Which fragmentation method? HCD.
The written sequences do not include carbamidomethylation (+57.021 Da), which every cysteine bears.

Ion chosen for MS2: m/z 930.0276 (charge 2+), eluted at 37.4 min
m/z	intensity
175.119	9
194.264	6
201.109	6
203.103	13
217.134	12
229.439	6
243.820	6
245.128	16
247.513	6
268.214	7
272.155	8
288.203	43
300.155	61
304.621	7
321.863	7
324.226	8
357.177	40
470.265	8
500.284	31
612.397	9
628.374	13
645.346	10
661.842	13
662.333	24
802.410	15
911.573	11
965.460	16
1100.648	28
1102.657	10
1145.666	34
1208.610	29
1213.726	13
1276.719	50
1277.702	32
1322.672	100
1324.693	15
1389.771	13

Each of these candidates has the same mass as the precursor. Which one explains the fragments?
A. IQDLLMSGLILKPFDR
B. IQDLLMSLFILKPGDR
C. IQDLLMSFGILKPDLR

C

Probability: 99%
Labelled peaks:
y1: 175.119
y2: 288.203
y4: 500.284
y5: 628.374
y8: 911.573
y10: 1145.666
y11: 1276.719
y12: 1389.771
b3: 357.177
b4: 470.265